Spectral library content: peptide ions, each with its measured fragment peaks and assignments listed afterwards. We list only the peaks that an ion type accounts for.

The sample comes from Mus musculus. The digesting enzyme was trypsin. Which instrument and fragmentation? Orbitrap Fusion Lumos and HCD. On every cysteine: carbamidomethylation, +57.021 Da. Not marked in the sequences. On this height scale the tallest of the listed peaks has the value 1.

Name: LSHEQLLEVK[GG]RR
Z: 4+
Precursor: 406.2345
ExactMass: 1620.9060
mass: [173.129,175.119,197.104,201.123,225.098,336.718,354.139,392.232,401.239,457.780,471.257,474.604,482.199,503.613,503.949,514.322,556.332,569.840,578.353,595.286,633.868,634.352,642.874,655.397,784.438]
ab: [0.39,0.13,0.09,0.09,0.43,0.14,0.09,0.06,0.29,0.59,0.07,0.30,0.05,0.39,0.43,0.19,0.05,0.14,0.28,0.13,0.13,0.20,1.00,0.07,0.11]
ann: ["a2","y1","internal SH-28","b2","internal SH","y4^2","internal SHE","y5-18^2","y5^2","y6^2","internal EVK[GG]","y10^3","internal SHEQ","y11^3","y11^3 isotope","y7^2","y3-17","y8-17^2","y8^2","b5","y9-18^2","y9-17^2","y9^2","y4-17","y5-17"]
How sure: 0.99

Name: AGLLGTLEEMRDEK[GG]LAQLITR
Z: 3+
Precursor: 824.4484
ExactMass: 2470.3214
mass: [171.112,175.118,242.149,327.240,355.232,495.293,630.393,701.429,794.429,814.510,858.959,923.479,971.493,980.013,1021.524,1030.539,1050.035,1059.043,1106.578,1115.591]
ab: [0.03,0.04,0.21,0.05,0.02,0.02,0.03,0.06,0.07,0.04,0.08,0.22,0.02,0.24,0.03,0.24,0.14,1.00,0.05,0.24]
ann: ["internal GL","y1","b3","a4","b4","b6-18","y5","y6","y12^2","y7","y13^2","y14^2","y15-17^2","y15^2","y16-18^2","y16^2","y17-18^2","y17^2","y18-18^2","y18^2"]
How sure: 0.99

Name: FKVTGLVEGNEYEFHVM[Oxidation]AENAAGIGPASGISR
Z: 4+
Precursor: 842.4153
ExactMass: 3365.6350
mass: [175.118,226.118,276.170,344.193,372.702,375.239,432.256,519.287,590.326,646.393,670.359,687.379,727.384,744.402,794.703,857.478,874.499,914.505,925.471,942.465,985.538,998.977,1034.489,1099.002,1147.532,1156.036,1157.580,1182.569,1183.044,1191.564,1227.098,1247.083]
ab: [0.06,0.04,0.07,0.18,0.09,0.06,0.12,0.21,0.20,0.08,0.04,0.79,0.03,1.00,0.09,0.08,0.06,0.34,0.03,0.09,0.07,0.08,0.06,0.08,0.04,0.17,0.04,0.04,0.05,0.14,0.05,0.07]
ann: ["y1","internal GPA","b2","y7^2","y8^2","b3","y4","y5","y6","b6","y7-17","y7","y8-17","y8","b21^3","y9","b8","y10","b16^2","y19-17^2","y11","b17^2","b18^2","b19^2","b20-17^2","b20^2","b11-17","b21-18^2","b21-17^2","b21^2","b22^2","y24^2"]
How sure: 0.99

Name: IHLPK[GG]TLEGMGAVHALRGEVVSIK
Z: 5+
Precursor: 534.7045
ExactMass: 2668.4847
mass: [215.138,223.155,251.149,347.229,364.236,403.574,459.277,479.287,522.964,523.296,531.300,536.328,541.972,554.328,584.985,604.860,622.681,654.392,689.908,690.414,703.416,718.423,783.943,786.455,804.460,812.457,867.972,876.980]
ab: [0.18,0.11,0.72,0.07,0.56,0.14,0.07,0.19,0.09,0.12,0.13,0.27,0.35,0.09,0.17,0.48,0.08,0.24,0.10,0.11,0.07,1.00,0.17,0.08,0.12,0.54,0.07,0.34]
ann: ["y4-17^2","a2","b2","y3","b3","y11^3","b7^2","y14^3","y15^3","y15^3 isotope","parent-17^5","y10^2","y16^3","internal LPK[GG]T","y17^3","y11^2","y18^3","y12^2","y13^2","y13^2 isotope","b5","y14^2","y15^2","b6-18","b6","y16^2","y17-18^2","y17^2"]
How sure: 0.99

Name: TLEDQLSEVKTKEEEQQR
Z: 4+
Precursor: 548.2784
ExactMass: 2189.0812
mass: [175.119,187.144,197.128,215.138,244.094,355.125,373.134,431.235,524.262,535.283,560.279,572.291,577.967,588.306,616.308,637.839,659.325,689.320,693.856,702.360,736.873,745.875,793.418,802.417,818.365,857.938,866.442,923.962,1047.507,1175.611]
ab: [0.04,1.00,0.05,0.22,0.11,0.20,0.10,0.05,0.03,0.04,0.05,0.19,0.06,0.11,0.21,0.16,0.36,0.09,0.04,0.15,0.06,0.77,0.05,0.50,0.13,0.07,0.08,0.15,0.12,0.04]
ann: ["y1","a2","b2-18","b2","internal DQ","internal EDQ-18","internal EDQ","y3","y8^2","y13^3","y4","b10^2","y14^3","y9^2","y15^3","y10^2","y16^3","y5","y11-17^2","y11^2","y12-18^2","y12^2","y13-18^2","y13^2","y6","y14-17^2","y14^2","y15^2","y8","y9"]
How sure: 0.99